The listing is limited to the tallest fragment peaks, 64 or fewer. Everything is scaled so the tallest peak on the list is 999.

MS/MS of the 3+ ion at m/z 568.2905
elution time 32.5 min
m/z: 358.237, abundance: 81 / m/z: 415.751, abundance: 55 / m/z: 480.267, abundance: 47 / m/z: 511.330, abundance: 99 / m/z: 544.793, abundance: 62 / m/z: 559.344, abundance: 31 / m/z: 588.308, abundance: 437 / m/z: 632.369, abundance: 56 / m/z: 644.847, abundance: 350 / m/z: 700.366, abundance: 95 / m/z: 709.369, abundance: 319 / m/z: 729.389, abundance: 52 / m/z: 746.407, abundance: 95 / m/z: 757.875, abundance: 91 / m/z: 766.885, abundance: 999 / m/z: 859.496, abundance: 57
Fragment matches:
y6^2	358.237
y7^2	415.751
y8^2	480.267
y9^2	544.793
y10^2	588.308
y11^2	644.847
y12^2	709.369
y13^2	766.885
y12-18^2	700.366
y13-18^2	757.875
Candidates:
* GLDELSEEDRLTVAR (confidence 90%)
PTMs: none; Calculated monoisotopic mass: 1701.8533 Da; Error: -2.2 ppm; Cleavages seen: 8 of 14; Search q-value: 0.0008; Taxon: Arabidopsis thaliana; Measured neutral mass: 1701.850 Da; Cleavage: one end was not made by the enzyme; Residues whose order the peaks leave open: G1-L2, R10-R15

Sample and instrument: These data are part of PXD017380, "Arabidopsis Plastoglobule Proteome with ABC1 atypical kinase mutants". Organism of origin: Arabidopsis thaliana. Sample conditions: strain: Col-0; time: 2.5 weeks growth; medium: soil, 16 hour photoperiod. Digestion of the proteins employed trypsin. Instrument = Q Exactive.